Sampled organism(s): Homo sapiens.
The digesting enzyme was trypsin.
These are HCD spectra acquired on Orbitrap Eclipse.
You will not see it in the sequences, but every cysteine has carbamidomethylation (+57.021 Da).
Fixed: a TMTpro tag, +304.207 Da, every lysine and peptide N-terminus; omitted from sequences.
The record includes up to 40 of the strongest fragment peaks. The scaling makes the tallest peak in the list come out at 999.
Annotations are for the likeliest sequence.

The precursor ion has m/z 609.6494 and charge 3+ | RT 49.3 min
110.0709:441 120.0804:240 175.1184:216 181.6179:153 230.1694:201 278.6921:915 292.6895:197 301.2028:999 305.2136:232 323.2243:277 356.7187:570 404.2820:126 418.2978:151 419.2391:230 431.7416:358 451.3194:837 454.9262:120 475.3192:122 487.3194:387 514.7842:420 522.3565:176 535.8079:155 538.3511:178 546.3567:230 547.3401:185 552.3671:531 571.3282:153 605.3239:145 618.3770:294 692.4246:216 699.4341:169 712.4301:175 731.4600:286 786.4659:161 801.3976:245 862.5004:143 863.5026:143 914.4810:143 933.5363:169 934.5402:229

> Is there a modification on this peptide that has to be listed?
Yes. What should be reported: phosphorylation on S2.

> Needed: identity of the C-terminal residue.
Residue: lysine (K).

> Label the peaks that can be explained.
451.3194 → y1 +K
552.3671 → y2 +T
699.4341 → y3 +F
786.4659 → y4 +S
418.2978 → b1 +L
487.3194 → b2-H3PO4
712.4301 → b4-H3PO4
120.0804 → F immonium
305.2136 → intact tag

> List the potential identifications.
1) LS[Phospho]PQACSFTK - 0.99

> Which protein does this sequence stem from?
Zinc finger protein 318 (ZNF318, Q5VUA4), residues 1855 to 1864.

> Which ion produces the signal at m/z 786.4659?
m/z 786.4659 is due to y4, that is, the last 4 residues (SFTK), charge 1+.

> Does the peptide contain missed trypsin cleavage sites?
The peptide contains none.

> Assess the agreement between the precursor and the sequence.
Calculation gives m/z 609.6504, hence an error of -1.7 ppm.